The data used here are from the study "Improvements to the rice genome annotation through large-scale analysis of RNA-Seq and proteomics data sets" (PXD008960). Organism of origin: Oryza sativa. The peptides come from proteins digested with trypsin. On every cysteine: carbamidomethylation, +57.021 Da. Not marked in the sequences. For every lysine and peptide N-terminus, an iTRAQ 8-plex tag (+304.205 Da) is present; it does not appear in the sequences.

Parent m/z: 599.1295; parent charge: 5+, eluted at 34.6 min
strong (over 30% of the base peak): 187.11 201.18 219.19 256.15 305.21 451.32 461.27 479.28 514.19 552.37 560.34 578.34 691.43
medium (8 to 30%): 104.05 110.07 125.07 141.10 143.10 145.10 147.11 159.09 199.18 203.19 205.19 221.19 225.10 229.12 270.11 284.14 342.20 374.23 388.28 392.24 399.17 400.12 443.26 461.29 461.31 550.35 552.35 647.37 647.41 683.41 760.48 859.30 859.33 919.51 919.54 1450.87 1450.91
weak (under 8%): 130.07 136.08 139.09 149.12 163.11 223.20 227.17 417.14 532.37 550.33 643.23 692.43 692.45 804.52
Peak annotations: [(104.05, "imm M"), (159.09, "imm W"), (187.11, "internal-SV"), (199.18, "internal-LL-CO"), (227.17, "internal-LL"), (229.12, "internal-LD"), (256.15, "internal-PW-CO"), (284.14, "internal-PW"), (305.21, "whole tag"), (342.20, "y3 2+"), (392.24, "b1"), (399.17, "internal-PWD"), (417.14, "internal-WDD"), (451.32, "y1"), (461.27, "b2-H2O"), (479.28, "b2"), (514.19, "internal-PWDD"), (550.35, "a3"), (552.37, "y2"), (560.34, "b3-H2O"), (578.34, "b3"), (643.23, "internal-PWDDE"), (647.41, "internal-DVK"), (683.41, "y3"), (691.43, "b4"), (804.52, "b5"), (919.54, "b6"), (1450.91, "b8")]
Suggested sequence: SSVLLDVKPWDDETDMTK (confidence 0.99)
Modified residues: only the fixed ones; Elemental formula: C111[13C]21H215N30[15N]3O42S; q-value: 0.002; Residues whose order the peaks leave open: V7-K8, P9-D15